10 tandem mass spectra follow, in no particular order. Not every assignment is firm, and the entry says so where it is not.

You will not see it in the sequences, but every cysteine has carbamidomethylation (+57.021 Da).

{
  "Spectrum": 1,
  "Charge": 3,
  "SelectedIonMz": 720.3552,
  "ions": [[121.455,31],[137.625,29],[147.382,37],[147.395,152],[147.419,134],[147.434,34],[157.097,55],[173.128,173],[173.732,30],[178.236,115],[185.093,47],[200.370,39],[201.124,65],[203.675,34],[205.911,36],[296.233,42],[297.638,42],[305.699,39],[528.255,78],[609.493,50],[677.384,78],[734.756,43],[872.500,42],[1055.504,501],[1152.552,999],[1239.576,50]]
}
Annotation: 1152.552 is y(9), 1055.504 is y(8), 528.255 is y(8)^2
Ranked matches:
  FEELLEFVPHM[Oxidation]YSFLNK [low]
Neutral mass: 2158.044 Da

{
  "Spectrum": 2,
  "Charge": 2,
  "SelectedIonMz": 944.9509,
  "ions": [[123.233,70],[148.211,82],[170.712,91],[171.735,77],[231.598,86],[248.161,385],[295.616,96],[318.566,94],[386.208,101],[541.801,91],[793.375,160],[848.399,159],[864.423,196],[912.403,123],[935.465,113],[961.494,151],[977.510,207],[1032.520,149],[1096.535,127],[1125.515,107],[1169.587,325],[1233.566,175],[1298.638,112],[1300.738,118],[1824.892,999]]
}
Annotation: 248.161 is y(2), 1169.587 is y(11)-CH4SO, 977.510 is b(10), 864.423 is b(9), 1233.566 is y(11), 793.375 is b(8), 848.399 is y(8)-CH4SO, 1032.520 is y(10)-CH4SO, 1096.535 is y(10), 912.403 is y(8)
Ranked matches:
  GGVEALEHALSM[Oxidation]ESDVTK [high]
Mods: oxidation on M12; Bonds covered: 5 of 17; Neutral mass: 1887.887 Da

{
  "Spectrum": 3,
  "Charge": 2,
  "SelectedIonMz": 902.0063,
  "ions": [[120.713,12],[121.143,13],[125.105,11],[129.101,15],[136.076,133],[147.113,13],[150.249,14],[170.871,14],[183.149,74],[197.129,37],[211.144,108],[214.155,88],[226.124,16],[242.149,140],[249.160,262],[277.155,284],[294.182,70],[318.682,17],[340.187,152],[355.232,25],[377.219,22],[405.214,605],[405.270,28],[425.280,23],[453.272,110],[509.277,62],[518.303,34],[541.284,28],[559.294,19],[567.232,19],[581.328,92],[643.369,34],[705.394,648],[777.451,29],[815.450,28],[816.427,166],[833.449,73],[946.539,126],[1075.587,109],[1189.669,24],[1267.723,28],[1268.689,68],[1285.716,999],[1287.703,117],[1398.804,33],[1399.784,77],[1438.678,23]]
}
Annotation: 1285.716 is y(11), 705.394 is y(6), 405.214 is b(3), 277.155 is b(2), 249.160 is a(2), 816.427 is y(7)-NH3, 340.187 is internal PIE, 242.149 is internal LQ, 136.076 is immonium Y, 946.539 is y(8), 453.272 is internal LPIE, 1075.587 is y(9), 211.144 is internal LP, 581.328 is internal PIEIQ, 214.155 is internal LQ-CO, 183.149 is internal LP-CO, 833.449 is y(7), 294.182 is y(2), 1268.689 is y(11)-NH3, 509.277 is y(4), 197.129 is internal PV, 518.303 is b(4), 643.369 is y(11)^2, 1398.804 is y(12), 815.450 is y(7)-H2O, 355.232 is internal LQL, 377.219 is a(3), 129.101 is y(1)-H2O, 147.113 is y(1)
Ranked matches:
  YLQLPIEIQPVNTFK [very high]
Mods: none; Bonds covered: 10 of 14; Neutral mass: 1801.998 Da

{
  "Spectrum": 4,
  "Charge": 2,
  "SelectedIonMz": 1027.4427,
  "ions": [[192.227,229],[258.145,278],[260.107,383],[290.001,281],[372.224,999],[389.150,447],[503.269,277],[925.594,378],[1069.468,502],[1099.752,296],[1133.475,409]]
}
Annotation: 372.224 is y(3), 1069.468 is y(10)-CH4SO, 389.150 is b(3), 1133.475 is y(10), 260.107 is b(2), 258.145 is y(2)-NH3, 503.269 is y(4)
Ranked matches:
  MQEANFTVSSM[Oxidation]HGDMPQK [high]
Mods: oxidation on M11; Bonds covered: 5 of 17; Neutral mass: 2052.871 Da

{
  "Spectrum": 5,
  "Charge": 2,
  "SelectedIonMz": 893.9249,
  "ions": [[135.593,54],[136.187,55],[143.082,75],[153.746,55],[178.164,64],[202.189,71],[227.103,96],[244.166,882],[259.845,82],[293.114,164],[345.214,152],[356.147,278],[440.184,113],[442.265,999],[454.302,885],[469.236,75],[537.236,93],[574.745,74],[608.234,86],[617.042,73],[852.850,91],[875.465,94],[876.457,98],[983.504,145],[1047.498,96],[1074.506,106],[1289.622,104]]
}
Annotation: 442.265 is y(4), 356.147 is internal EPE, 345.214 is y(3), 983.504 is y(9)-CH4SO, 1289.622 is y(11), 1047.498 is y(9), 143.082 is b(2)
Ranked matches:
  AAEPEEITDM[Oxidation]LEPPTK [high]
Mods: oxidation on M10; Bonds covered: 5 of 15; Neutral mass: 1785.835 Da

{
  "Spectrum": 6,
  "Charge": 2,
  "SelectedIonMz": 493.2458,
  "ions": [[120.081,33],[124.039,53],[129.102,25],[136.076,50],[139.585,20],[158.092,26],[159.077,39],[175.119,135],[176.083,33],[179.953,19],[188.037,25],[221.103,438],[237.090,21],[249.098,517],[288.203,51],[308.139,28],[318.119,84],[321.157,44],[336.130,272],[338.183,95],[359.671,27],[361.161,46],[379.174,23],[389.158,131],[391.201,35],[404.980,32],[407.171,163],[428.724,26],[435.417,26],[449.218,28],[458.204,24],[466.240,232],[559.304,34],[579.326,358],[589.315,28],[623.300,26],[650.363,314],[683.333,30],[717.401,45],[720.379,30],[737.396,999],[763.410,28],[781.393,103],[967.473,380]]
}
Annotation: 737.396 is y(6), 249.098 is b(2), 221.103 is a(2), 579.326 is y(4), 650.363 is y(5), 336.130 is b(3), 466.240 is y(3), 407.171 is b(4), 175.119 is y(1), 389.158 is b(4)-H2O, 338.183 is y(2), 318.119 is b(3)-H2O, 136.076 is immonium Y, 321.157 is y(2)-NH3, 159.077 is internal SA, 449.218 is y(3)-NH3, 308.139 is a(3), 428.724 is y(7)-H2O^2, 158.092 is y(1)-NH3, 379.174 is a(4)
Ranked matches:
  [Gln->pyro-Glu]-QHSALQYR [very high]
Mods: cyclisation to pyroglutamate on the N-terminus; Bonds covered: 6 of 7; Neutral mass: 984.477 Da

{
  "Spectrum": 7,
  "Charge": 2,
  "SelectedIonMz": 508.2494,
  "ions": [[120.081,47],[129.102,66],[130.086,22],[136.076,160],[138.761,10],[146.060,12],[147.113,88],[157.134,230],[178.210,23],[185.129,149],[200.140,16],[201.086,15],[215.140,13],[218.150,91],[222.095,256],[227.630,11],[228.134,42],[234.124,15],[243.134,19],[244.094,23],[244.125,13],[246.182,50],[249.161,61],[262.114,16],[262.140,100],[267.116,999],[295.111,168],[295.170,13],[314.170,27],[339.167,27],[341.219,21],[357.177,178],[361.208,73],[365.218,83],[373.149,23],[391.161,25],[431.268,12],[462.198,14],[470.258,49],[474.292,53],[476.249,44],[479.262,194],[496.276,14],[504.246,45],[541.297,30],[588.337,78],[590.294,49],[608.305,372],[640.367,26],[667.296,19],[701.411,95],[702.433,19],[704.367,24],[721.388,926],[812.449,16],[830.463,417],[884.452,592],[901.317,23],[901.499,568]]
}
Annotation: 267.116 is a(2), 721.388 is y(6), 884.452 is y(7), 608.305 is y(5), 479.262 is y(4), 357.177 is internal IEN, 295.111 is b(2), 136.076 is immonium Y, 218.150 is y(2), 147.113 is y(1), 365.218 is y(3), 129.102 is y(1)-H2O, 590.294 is y(5)-H2O, 120.081 is immonium F, 504.246 is internal IENF, 339.167 is internal IEN-H2O, 391.161 is internal ENF, 704.367 is y(6)-NH3, 244.094 is internal EN, 373.149 is internal ENF-H2O, 130.086 is y(1)-NH3, 243.134 is internal IE, 200.140 is y(2)-H2O, 462.198 is internal ENFA, 215.140 is internal IE-CO
Ranked matches:
  MYIENFAK [very high]
Mods: none; Bonds covered: 7 of 7; Neutral mass: 1014.484 Da

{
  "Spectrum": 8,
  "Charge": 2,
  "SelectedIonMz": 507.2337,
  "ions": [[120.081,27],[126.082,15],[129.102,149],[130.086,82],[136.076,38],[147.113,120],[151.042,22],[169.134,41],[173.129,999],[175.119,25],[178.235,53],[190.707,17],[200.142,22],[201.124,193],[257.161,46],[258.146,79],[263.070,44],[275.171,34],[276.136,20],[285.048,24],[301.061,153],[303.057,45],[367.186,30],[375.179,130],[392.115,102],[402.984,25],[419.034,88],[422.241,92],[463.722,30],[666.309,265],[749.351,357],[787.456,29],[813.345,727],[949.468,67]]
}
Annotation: 173.129 is a(2), 813.345 is y(6), 749.351 is y(6)-CH4SO, 666.309 is y(5), 201.124 is b(2), 129.102 is y(1)-H2O, 147.113 is y(1), 392.115 is internal M[Oxidation]DE, 422.241 is y(3), 130.086 is y(1)-NH3, 258.146 is y(2)-NH3, 257.161 is y(2)-H2O, 263.070 is internal M[Oxidation]D, 275.171 is y(2), 463.722 is y(7)^2, 120.081 is immonium F, 276.136 is internal FQ
Ranked matches:
  SLM[Oxidation]DEFQK [very high]
Mods: oxidation on M3; Bonds covered: 6 of 7; Neutral mass: 1012.453 Da

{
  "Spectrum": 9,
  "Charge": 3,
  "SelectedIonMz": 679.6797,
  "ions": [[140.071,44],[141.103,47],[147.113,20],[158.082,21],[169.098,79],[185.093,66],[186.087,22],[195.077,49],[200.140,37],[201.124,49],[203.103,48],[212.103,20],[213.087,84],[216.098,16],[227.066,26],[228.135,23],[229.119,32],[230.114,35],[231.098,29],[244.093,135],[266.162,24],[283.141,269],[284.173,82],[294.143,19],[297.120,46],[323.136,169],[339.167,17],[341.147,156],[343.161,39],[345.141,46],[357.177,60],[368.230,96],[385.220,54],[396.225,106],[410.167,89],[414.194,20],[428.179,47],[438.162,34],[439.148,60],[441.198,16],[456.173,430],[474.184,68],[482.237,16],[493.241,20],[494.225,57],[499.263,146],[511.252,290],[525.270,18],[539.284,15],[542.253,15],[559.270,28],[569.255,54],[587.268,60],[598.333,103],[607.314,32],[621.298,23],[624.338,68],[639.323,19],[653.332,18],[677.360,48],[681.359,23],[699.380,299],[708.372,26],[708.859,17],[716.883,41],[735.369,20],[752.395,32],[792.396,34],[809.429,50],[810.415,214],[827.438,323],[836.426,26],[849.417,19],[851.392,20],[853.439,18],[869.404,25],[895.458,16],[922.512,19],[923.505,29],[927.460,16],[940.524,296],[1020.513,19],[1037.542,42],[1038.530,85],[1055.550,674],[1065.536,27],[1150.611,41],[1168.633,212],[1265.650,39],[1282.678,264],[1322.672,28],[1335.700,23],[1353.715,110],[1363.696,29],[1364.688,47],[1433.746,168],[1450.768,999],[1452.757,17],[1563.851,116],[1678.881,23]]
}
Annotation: 1450.768 is y(13), 1055.550 is y(9), 456.173 is b(4)-H2O, 827.438 is y(7), 699.380 is y(6), 940.524 is y(8), 511.252 is internal PANID, 283.141 is internal PAN, 1282.678 is y(11), 810.415 is y(7)-NH3, 1168.633 is y(10), 1433.746 is y(13)-NH3, 341.147 is b(3)-H2O, 499.263 is y(4), 244.093 is internal QD, 1563.851 is y(14), 1353.715 is y(12), 396.225 is internal LPAN, 598.333 is y(5), 1038.530 is y(9)-NH3, 213.087 is b(2)-H2O, 284.173 is y(2), 169.098 is internal PA, 474.184 is b(4), 624.338 is internal PANIDI, 357.177 is internal QDL, 587.268 is b(5), 385.220 is y(3), 569.255 is b(5)-H2O, 809.429 is y(7)-H2O, 201.124 is internal TV, 203.103 is a(2), 677.360 is y(12)^2, 141.103 is internal PA-CO, 345.141 is internal TQD, 1037.542 is y(9)-H2O, 716.883 is y(13)-H2O^2, 343.161 is internal NID, 1265.650 is y(11)-NH3, 200.140 is internal NI-CO, 230.114 is internal TQ, 229.119 is internal DL, 231.098 is b(2), 559.270 is a(5), 869.404 is b(8), 266.162 is y(2)-H2O, 1335.700 is y(12)-H2O, 1678.881 is y(15), 228.135 is internal NI, 186.087 is internal AN, 212.103 is internal TQ-H2O, 147.113 is y(1), 851.392 is b(8)-H2O, 922.512 is y(8)-H2O, 482.237 is y(4)-NH3, 216.098 is internal NT, 895.458 is y(16)-NH3^2
Ranked matches:
  ETQDLPANIDIQTVNTHK [very high]
Mods: none; Bonds covered: 16 of 17; Neutral mass: 2036.017 Da

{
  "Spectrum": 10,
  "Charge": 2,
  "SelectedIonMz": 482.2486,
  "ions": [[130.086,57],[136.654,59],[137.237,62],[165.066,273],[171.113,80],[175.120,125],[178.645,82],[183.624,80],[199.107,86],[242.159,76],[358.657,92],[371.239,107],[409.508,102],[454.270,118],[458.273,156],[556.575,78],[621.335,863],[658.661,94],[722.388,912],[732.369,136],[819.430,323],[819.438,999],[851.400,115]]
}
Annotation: 819.438 is y(7), 722.388 is y(6), 621.335 is y(5), 458.273 is y(4), 175.120 is y(1), 371.239 is y(3), 199.107 is internal PT, 171.113 is internal PT-CO
Ranked matches:
  GSPTYSPVR [very high]
Mods: none; Bonds covered: 6 of 8; Neutral mass: 962.483 Da

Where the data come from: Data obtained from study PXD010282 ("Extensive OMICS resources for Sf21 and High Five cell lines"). Species listed for the study: Spodoptera frugiperda and Trichoplusia ni. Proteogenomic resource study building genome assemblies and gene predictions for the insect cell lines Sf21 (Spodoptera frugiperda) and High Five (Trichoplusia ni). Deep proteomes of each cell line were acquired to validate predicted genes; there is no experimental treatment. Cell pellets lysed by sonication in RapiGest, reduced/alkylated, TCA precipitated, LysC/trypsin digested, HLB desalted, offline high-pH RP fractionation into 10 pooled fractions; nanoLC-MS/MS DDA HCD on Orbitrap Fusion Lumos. Protease for the digest: trypsin. Fragments with a clear isotope pattern were recalculated as singly charged ions.